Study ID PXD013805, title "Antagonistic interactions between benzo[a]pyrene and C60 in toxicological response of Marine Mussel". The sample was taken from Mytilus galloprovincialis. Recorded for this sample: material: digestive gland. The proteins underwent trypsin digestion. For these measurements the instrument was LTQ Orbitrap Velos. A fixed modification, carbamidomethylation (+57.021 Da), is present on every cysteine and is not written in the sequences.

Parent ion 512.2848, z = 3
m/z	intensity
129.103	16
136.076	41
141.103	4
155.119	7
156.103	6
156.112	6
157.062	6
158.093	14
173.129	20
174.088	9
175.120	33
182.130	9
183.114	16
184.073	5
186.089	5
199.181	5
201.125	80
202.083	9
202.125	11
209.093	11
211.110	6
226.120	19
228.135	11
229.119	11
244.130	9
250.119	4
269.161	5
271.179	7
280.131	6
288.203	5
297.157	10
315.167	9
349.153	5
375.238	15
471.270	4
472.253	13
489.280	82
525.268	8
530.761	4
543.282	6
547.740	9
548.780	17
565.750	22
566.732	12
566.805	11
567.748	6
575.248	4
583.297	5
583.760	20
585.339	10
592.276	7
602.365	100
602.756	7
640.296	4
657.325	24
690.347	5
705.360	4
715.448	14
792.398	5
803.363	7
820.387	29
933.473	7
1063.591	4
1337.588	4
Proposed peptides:
#1 DLDKANYLINSLR	99%
Bond coverage: 10 of 12 | Protein's organism: Mytilus galloprovincialis | Observed mass: 1533.833 Da | Order taken from the database: D1-L2, D3-K4
Peak labels:
129.103	16	?
136.076	41	immonium Y
141.103	4	?
155.119	7	?
156.103	6	?
156.112	6	?
157.062	6	?
158.093	14	y1-NH3
173.129	20	?
174.088	9	int(NS-CO)
175.120	33	y1
182.130	9	?
183.114	16	?
184.073	5	int(NS-H2O)
186.089	5	int(AN)
199.181	5	?
201.125	80	a2
202.083	9	int(NS)
202.125	11	?
209.093	11	?
211.110	6	b2-H2O
226.120	19	?
228.135	11	int(IN)
229.119	11	b2
244.130	9	int(DK)
250.119	4	?
269.161	5	?
271.179	7	y2-NH3
280.131	6	?
288.203	5	y2
297.157	10	?
315.167	9	int(DKA)
349.153	5	int(ANY)
375.238	15	y3
471.270	4	y4-H2O
472.253	13	y4-NH3
489.280	82	y4
525.268	8	b5-H2O
530.761	4	?
543.282	6	b5
547.740	9	?
548.780	17	?
565.750	22	?
566.732	12	?
566.805	11	?
567.748	6	?
575.248	4	?
583.297	5	?
583.760	20	?
585.339	10	y5-NH3
592.276	7	?
602.365	100	y5
602.756	7	?
640.296	4	b6-NH3
657.325	24	b6
690.347	5	?
705.360	4	?
715.448	14	y6
792.398	5	a7
803.363	7	b7-NH3
820.387	29	b7
933.473	7	b8
1063.591	4	y9
1337.588	4	?